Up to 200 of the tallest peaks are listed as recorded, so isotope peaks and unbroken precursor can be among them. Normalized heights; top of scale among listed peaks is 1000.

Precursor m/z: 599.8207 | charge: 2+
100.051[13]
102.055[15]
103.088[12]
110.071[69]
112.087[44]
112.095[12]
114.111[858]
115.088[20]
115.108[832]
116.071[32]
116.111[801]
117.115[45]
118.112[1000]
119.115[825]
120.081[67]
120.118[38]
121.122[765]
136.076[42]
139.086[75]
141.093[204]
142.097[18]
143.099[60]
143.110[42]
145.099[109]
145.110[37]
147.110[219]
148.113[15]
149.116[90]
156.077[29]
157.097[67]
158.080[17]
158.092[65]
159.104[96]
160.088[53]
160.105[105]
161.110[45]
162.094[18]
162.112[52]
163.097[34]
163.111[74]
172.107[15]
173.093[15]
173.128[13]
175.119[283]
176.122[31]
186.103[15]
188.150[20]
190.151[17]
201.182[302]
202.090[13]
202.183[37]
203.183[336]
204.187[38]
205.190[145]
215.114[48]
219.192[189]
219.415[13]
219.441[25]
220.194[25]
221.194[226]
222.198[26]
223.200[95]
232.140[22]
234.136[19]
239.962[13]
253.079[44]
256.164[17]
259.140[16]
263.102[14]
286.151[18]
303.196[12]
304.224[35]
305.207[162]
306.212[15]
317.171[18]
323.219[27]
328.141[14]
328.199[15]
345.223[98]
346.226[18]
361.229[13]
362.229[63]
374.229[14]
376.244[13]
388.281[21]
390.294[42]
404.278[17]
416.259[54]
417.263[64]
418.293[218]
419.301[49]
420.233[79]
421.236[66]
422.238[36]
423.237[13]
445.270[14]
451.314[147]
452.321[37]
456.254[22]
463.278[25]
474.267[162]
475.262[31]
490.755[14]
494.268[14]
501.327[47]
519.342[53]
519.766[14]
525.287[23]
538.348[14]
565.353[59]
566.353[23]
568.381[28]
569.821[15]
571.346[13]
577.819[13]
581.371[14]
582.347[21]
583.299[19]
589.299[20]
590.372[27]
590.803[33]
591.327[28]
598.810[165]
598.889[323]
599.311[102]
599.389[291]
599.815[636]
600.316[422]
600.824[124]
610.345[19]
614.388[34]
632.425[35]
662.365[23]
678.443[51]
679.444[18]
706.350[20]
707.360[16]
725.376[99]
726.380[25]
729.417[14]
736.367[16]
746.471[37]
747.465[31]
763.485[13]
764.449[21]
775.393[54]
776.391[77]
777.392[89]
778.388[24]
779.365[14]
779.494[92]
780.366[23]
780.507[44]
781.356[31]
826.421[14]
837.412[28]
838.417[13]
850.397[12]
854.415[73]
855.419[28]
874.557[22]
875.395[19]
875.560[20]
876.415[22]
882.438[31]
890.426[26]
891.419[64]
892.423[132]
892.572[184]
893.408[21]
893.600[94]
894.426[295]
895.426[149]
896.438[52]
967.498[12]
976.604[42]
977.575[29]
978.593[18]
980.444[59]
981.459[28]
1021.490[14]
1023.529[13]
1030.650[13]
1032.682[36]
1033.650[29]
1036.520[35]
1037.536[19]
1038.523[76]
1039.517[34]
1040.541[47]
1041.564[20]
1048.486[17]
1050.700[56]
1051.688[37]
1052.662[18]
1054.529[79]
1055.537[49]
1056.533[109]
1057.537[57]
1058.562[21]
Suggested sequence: (+304.21)-GTFDEIGR
Chance of being right: 0.90
PTMs: an iTRAQ 8-plex tag on the N-terminus
Theoretical neutral mass: 1197.6297 Da
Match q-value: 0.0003
Precursor neutral mass: 1197.627 Da
Residues the ladder does not order: none
Marked peaks: 175.12 [y1], 232.14 [y2], 345.22 [y3], 474.27 [y4], 589.30 [y5], 736.37 [y6], 837.41 [y7], 362.23 [b1], 463.28 [b2], 610.35 [b3], 725.38 [b4], 854.42 [b5], 967.50 [b6], 158.09 [y1-NH3], 215.11 [y2-NH3], 328.20 [y3-NH3], 456.25 [y4-H2O], 445.27 [b2-H2O], 582.35 [a3], 826.42 [a5], 102.06 [E immonium], 112.09 [R-NH3 immonium], 114.11 [reporter], 115.11 [reporter], 116.11 [reporter], 117.12 [reporter], 118.11 [reporter], 119.12 [reporter], 120.12 [reporter], 121.12 [reporter], 176.12 [y1 iso1], 346.23 [y3 iso1], 726.38 [b4 iso1], 838.42 [y7 iso1], 855.42 [b5 iso1]

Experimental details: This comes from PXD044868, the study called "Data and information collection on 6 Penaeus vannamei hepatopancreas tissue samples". Source species: Penaeus vannamei. Proteins were cut into peptides with trypsin. These spectra were measured on Q Exactive HF.